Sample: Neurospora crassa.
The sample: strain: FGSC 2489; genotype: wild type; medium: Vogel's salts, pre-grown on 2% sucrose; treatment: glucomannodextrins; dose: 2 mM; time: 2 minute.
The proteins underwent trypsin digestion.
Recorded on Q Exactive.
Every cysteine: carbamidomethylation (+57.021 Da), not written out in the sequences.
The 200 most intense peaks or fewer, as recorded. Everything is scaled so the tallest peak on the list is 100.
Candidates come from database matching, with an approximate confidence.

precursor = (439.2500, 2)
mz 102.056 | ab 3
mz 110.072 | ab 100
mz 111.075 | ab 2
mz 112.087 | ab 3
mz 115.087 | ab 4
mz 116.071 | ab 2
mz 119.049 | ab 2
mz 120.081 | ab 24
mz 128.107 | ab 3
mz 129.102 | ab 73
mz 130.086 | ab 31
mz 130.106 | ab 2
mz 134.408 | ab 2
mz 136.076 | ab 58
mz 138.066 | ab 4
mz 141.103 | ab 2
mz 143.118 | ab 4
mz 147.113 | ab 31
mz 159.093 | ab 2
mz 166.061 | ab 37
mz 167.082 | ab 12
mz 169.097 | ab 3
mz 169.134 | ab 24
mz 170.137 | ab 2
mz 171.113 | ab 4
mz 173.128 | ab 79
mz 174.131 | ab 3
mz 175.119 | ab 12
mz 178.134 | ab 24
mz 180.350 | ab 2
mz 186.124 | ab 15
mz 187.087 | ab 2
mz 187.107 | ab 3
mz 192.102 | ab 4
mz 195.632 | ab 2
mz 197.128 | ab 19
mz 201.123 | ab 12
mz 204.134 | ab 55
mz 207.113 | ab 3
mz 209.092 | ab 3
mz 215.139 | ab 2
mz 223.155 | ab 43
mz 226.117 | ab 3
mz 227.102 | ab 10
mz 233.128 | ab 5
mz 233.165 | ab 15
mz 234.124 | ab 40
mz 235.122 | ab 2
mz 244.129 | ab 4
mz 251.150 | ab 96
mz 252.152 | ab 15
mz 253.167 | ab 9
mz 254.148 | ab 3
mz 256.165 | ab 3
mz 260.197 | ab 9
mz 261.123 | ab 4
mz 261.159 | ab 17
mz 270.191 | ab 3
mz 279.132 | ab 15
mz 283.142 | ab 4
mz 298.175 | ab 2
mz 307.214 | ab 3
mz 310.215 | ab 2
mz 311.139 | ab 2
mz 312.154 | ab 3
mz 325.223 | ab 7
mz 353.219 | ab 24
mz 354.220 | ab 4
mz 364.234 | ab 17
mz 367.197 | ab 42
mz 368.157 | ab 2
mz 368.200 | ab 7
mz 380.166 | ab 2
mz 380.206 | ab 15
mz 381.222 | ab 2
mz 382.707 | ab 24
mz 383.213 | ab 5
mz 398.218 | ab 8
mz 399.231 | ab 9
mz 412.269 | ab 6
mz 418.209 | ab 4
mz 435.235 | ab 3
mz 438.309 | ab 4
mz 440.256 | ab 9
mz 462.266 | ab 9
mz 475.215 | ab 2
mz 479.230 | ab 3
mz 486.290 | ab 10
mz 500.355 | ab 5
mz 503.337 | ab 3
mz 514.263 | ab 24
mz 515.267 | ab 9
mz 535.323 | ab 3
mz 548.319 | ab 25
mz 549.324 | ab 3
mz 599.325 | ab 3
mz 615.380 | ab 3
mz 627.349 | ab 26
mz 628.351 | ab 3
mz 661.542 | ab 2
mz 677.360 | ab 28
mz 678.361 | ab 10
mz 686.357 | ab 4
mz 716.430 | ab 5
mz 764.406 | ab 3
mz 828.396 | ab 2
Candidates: {"LHLFYGK": 0.99}
Chemical formula: C44H64N10O9; Share of listed intensity explained: 55%; Backbone bonds with an ion: 6 of 6; Source protein: NTF2 and RRM domain-containing protein (NCU07574, Q7S118); Species: Neurospora crassa; Neutral mass: 876.485 Da; Order not fixed by the main ion series: none
Matched peaks: 110.072 [H immonium], 111.075 [H immonium isotope], 120.081 [F immonium], 129.102 [y1-H2O], 130.086 [y1-NH3], 130.106 [y1-H2O isotope], 136.076 [Y immonium], 147.113 [y1], 186.124 [y2-H2O], 187.107 [y2-NH3], 204.134 [y2], 223.155 [a2], 233.165 [internal-LF-CO], 251.150 [b2], 252.152 [b2 isotope], 261.159 [internal-LF], 283.142 [internal-FY-CO], 311.139 [internal-FY], 364.234 [b3], 367.197 [y3], 368.157 [internal-FYG], 368.200 [y3 isotope], 382.707 [y6²⁺], 398.218 [internal-HLF], 514.263 [y4], 515.267 [y4 isotope], 627.349 [y5], 628.351 [y5 isotope], 764.406 [y6]